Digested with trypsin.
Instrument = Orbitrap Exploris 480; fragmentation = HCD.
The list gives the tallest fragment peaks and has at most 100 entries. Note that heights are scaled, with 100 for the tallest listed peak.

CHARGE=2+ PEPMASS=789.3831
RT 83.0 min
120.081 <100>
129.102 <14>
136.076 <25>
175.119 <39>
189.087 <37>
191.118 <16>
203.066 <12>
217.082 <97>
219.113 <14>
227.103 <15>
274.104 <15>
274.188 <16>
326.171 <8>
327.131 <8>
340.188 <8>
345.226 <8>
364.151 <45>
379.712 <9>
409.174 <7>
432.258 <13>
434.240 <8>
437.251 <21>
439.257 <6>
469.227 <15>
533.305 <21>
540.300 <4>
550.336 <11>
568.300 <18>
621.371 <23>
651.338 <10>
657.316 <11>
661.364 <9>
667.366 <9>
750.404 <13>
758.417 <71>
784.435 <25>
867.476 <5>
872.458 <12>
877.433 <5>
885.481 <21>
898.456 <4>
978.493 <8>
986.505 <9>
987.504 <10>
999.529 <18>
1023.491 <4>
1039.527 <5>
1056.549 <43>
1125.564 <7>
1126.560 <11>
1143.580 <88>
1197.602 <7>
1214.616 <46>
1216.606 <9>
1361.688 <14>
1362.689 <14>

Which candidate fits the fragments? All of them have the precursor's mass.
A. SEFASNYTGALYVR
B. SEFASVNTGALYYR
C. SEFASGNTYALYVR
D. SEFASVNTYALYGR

C. Looking at matched b and y ions, we get 11 for A, 7 for B, 14 for C and 7 for D.

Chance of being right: 99%
Peak identities: 175.119 -> y1 +R, 274.188 -> y2 +V, 437.251 -> y3 +Y, 550.336 -> y4 +L, 621.371 -> y5 +A, 784.435 -> y6 +Y, 885.481 -> y7 +T, 999.529 -> y8 +N, 1056.549 -> y9 +G, 1143.580 -> y10 +S, 1214.616 -> y11 +A, 1361.688 -> y12 +F, 217.082 -> b2 +SE, 364.151 -> b3 +F, 533.305 -> y4-17, 867.476 -> y7-18, 434.240 -> y7-18(2+), 1039.527 -> y9-17, 1125.564 -> y10-18, 1126.560 -> y10-17, 189.087 -> a2, 191.118 -> int. FA-28, 219.113 -> int. FA, 120.081 -> imm. F, 136.076 -> imm. Y, 1362.689 -> y12 iso1